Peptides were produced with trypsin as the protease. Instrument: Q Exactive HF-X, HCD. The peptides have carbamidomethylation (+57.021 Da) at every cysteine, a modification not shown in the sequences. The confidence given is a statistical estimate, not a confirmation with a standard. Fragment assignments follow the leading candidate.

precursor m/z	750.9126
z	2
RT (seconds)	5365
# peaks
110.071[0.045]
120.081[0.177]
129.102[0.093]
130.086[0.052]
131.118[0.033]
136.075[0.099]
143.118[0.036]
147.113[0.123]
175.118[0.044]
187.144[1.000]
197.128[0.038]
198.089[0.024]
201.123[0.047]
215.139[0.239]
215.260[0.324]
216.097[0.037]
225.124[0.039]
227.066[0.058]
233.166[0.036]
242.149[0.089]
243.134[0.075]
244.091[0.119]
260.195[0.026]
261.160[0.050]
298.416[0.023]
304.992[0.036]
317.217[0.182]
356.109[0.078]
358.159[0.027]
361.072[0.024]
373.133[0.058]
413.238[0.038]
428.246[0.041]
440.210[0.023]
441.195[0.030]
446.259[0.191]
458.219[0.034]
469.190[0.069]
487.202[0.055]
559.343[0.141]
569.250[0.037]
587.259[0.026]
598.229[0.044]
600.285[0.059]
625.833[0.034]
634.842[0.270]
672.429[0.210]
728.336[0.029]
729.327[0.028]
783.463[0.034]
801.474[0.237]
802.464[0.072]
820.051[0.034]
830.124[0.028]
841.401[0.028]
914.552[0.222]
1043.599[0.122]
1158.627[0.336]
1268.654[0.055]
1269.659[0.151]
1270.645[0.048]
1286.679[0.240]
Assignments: 147.113 (y1 +K); 260.195 (y2 +L); 317.217 (y3 +G); 446.259 (y4 +E); 559.343 (y5 +I); 672.429 (y6 +L); 801.474 (y7 +E); 914.552 (y8 +L); 1043.599 (y9 +E); 1158.627 (y10 +D); 1286.679 (y11 +Q); 215.139 (b2 +TL); 458.219 (b4 +QD); 587.259 (b5 +E); 129.102 (y1-H2O); 130.086 (y1-NH3); 428.246 (y4-H2O); 783.463 (y7-H2O); 1268.654 (y11-H2O); 1269.659 (y11-NH3); 634.842 (y11-H2O++); 197.128 (b2-H2O); 440.210 (b4-H2O); 441.195 (b4-NH3); 569.250 (b5-H2O); 187.144 (a2); 216.097 (int(QD-CO)); 225.124 (int(EL-H2O)); 242.149 (int(LQ)); 243.134 (int(EL)); 244.091 (int(QD)); 358.159 (int(DEL)); 373.133 (int(QDE)); 413.238 (int(LIEG)); 487.202 (int(DELE))
Top candidate: TLQDELELIEGLK
Confidence: confident
PTMs: none
Chemical formula: C66H113N15O24
Calculated mass: 1499.8083 Da
Mass error: +1.6 ppm
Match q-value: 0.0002